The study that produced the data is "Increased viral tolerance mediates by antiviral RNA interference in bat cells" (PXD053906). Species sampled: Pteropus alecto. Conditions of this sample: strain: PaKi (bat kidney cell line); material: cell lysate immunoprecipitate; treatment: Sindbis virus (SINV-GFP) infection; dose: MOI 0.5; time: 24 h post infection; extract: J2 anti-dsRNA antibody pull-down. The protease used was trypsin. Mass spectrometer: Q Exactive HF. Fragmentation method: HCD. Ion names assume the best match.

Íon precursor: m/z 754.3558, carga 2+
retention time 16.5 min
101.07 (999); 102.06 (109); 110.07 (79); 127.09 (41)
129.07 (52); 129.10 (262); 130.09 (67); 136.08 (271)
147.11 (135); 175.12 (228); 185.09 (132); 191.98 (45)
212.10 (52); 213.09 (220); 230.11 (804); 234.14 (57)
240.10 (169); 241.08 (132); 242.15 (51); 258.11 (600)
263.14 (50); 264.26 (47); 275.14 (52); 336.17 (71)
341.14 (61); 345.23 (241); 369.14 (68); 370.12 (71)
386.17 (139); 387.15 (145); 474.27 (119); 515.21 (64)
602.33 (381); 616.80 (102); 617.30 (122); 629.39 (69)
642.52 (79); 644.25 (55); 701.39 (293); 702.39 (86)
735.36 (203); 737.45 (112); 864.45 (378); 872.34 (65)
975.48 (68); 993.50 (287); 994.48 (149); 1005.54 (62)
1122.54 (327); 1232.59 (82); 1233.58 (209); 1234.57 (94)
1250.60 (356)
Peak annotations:
175.12 → y1
345.23 → y3
474.27 → y4
602.33 → y5
701.39 → y6
864.45 → y7
993.50 → y8
1122.54 → y9
1250.60 → y10
258.11 → b2
386.17 → b3
515.21 → b4
644.25 → b5
975.48 → y8-H2O
1232.59 → y10-H2O
1233.58 → y10-NH3
616.80 → y10-H2O++
617.30 → y10-NH3++
240.10 → b2-H2O
369.14 → b3-NH3
230.11 → a2
263.14 → internal-YV
387.15 → internal-QEE
101.07 → immonium Q
102.06 → immonium E
136.08 → immonium Y
Interpretation: AE(cam)QEEYVQEGIR (prob. 50%) / (cam)-AEQEEYVQEGIR (prob. 35%)
The peaks do not settle the modification site.